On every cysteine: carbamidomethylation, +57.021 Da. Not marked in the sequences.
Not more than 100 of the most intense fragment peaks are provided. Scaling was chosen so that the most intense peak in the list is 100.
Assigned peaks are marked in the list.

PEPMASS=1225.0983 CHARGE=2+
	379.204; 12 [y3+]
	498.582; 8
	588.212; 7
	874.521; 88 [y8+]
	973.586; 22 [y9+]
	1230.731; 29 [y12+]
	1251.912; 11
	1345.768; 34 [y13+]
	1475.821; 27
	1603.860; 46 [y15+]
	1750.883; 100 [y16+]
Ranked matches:
#1 LGM[Oxidation]M[Oxidation]SFFEEDGTVVPVTVVGFR, probability 0.90
Chemical formula: C110H169N25O34S2
Calculated monoisotopic mass: 2448.1705 Da
Share of listed intensity explained: 86%
Bond coverage: 7 of 21
Residues whose order the peaks leave open: L1-F6, G11-V13, P15-V19, G20-R22

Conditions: The sample material stems from Arabidopsis thaliana. The sample: strain: Col-0; time: 2.5 weeks growth; medium: soil, 16 hour photoperiod. Digestion enzyme: trypsin. Acquisition instrument: Q Exactive.